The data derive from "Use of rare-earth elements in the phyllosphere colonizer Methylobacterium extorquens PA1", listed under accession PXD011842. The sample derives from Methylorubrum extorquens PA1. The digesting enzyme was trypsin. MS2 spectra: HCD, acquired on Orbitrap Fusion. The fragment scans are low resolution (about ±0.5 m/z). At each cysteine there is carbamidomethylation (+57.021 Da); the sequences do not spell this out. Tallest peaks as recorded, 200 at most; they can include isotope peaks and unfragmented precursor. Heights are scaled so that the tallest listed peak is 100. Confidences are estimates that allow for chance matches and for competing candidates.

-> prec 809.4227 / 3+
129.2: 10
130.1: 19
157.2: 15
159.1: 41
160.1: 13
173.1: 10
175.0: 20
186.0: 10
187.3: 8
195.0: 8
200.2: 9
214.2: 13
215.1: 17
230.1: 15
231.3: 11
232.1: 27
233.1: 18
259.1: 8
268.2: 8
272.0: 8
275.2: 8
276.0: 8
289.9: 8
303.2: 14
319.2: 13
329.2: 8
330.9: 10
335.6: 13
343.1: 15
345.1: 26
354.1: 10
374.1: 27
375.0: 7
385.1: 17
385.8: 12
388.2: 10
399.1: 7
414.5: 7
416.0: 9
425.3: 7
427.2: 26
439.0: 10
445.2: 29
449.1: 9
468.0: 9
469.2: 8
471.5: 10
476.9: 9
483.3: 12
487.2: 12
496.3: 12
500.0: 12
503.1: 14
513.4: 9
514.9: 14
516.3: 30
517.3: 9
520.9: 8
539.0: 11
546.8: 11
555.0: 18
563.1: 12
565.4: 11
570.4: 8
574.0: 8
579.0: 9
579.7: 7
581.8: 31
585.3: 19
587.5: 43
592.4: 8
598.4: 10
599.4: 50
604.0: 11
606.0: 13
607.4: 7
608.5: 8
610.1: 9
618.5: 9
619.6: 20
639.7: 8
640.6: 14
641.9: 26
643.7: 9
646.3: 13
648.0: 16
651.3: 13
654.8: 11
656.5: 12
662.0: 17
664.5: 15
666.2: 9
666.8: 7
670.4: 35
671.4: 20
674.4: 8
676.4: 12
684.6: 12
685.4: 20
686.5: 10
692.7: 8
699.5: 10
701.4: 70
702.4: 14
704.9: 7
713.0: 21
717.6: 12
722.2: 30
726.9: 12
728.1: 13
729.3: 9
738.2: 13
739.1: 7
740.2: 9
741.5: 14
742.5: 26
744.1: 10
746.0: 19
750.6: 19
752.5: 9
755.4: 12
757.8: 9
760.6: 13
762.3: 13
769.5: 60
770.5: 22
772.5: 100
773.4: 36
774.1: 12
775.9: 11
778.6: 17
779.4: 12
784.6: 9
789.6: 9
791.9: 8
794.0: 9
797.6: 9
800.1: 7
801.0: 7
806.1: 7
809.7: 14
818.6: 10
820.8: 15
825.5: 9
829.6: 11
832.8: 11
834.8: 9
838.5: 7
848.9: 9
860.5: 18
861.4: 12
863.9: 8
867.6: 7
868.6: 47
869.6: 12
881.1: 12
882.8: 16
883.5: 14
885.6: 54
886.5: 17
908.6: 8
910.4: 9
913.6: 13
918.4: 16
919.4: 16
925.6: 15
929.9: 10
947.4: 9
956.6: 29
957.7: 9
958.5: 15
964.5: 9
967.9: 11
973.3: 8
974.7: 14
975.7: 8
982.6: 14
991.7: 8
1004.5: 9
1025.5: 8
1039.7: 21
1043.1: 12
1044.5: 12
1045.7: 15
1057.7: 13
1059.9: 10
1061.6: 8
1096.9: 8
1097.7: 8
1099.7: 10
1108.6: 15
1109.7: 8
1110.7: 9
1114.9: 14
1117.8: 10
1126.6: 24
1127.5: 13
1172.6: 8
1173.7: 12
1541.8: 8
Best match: RDEVVAVVGGGSWGTALANAAAAAGR
Probability: 99%
Other contenders: none close
Mods: none
Precursor error: +0.0 ppm
Bond coverage: 16 of 25
From protein: Glycerol-3-phosphate dehydrogenase [NAD(P)+] (gpsA, A0AAX3WHC7)
Residues: 12-37
Organism: Methylorubrum extorquens
Stretches of unproven order: R1-V5, G11-G14, G25-R26
Peak identities: 129.2 [a1] | 157.2 [y1-H2O] | 159.1 [immonium W] | 232.1 [y2] | 303.2 [y3] | 516.3 [y6] | 517.3 [y6 isotope] | 570.4 [y7-NH3] | 587.5 [y7] | 599.4 [b5] | 670.4 [b6] | 671.4 [b6 isotope] | 685.4 [b14 2+ or y15-H2O 2+] | 701.4 [y8] | 702.4 [y8 isotope] | 752.5 [b7-NH3] | 755.4 [y9-NH3] | 769.5 [b7] | 770.5 [b7 isotope] | 772.5 [y9] | 773.4 [y9 isotope] | 829.6 [y19 2+] | 867.6 [y10-H2O] | 868.6 [b8] | 869.6 [b8 isotope] | 885.6 [y10] | 886.5 [y10 isotope] | 925.6 [b9] | 956.6 [y11] | 957.7 [y11 isotope] | 982.6 [b10] | 991.7 [b21 2+] | 1057.7 [y12] | 1108.6 [b12-H2O] | 1109.7 [b12-H2O isotope] | 1126.6 [b12 or b25 2+] | 1541.8 [b16 or y18-NH3]